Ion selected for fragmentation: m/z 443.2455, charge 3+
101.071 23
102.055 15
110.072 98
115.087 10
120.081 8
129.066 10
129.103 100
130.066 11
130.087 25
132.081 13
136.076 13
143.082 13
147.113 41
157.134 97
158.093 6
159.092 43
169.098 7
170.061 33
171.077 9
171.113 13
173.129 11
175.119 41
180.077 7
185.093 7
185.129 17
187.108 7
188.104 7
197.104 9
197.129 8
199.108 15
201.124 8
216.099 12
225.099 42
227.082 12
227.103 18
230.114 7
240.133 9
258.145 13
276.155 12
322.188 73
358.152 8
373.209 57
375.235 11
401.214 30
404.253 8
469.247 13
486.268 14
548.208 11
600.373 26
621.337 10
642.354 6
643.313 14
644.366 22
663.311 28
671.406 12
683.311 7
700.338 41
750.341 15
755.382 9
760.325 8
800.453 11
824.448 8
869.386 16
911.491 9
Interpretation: KAASQPTSLAPEK, high
Chemical formula: C57H98N16O20; Calculated monoisotopic mass: 1326.7143 Da; Precursor mass error: +0.3 ppm; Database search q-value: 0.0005; Taxon: Homo sapiens; Observed mass: 1326.715 Da
Labelled peaks: 101.071 is imm. Q, 102.055 is imm. E, 129.103 is y1-H2O, 130.087 is y1-NH3, 147.113 is y1, 187.108 is y3²⁺, 258.145 is y2-H2O, 276.155 is y2, 373.209 is y3, 486.268 is b5, 644.366 is y6, 824.448 is y8-H2O
Likely co-fragmented peptide: AINTQEAPVKEK, 3+, precursor 443.25. Ions: 185.129 is b2, 404.253 is y3, 600.373 is y5, 671.406 is y6, 800.453 is y7

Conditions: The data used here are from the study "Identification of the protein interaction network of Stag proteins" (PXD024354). Sampled organism(s): Homo sapiens. Experimental condition: strain: HCT116 RAD21-mAID-mClover OsTIR1; material: chromatin-bound protein immunoprecipitate. The enzyme used for digestion was trypsin. MS instrument: Q Exactive. The software merged each recognised isotope cluster into one peak at charge 1.